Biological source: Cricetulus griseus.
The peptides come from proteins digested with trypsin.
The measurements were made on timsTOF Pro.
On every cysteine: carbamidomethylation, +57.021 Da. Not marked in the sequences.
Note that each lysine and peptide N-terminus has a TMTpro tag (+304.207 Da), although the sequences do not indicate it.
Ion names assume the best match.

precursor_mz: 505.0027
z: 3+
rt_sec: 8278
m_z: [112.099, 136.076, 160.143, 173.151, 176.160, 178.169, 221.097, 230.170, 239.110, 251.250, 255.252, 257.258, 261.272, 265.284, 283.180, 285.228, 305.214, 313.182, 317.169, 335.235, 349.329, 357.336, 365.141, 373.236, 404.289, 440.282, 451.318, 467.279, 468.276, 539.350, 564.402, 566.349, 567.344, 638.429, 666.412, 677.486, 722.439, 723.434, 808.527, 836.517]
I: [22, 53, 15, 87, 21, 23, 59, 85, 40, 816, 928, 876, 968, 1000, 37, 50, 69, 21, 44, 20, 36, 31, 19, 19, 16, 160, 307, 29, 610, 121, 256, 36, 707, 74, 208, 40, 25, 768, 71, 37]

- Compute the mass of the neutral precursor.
  1511.986 Da, found by subtracting 1.00728 from the m/z and multiplying the difference by 3.

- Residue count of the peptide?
  Residue count: 8.

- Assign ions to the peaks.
  y1 451.318, y2 564.402, y3 677.486, b1 468.276, b2 567.344, b3 666.412, b4 723.434, b5 836.517, a1 440.282, a2 539.350, a5 808.527, immonium Y 136.076, intact tag 305.214

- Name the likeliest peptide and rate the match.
  * YVVGLIIK (secure)

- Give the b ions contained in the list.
  b1, b2, b3, b4 and b5.

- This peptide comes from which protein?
  Exportin-1 (H671_1g3232, A0A061II77), residues 105 to 112 (not unique: other genes encoding it, 1).

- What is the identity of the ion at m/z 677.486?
  It is y3 at m/z 677.486: the last 3 residues (IIK), charge 1+.

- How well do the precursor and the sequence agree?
  Error in ppm: -4.9 (calculated m/z 505.0052).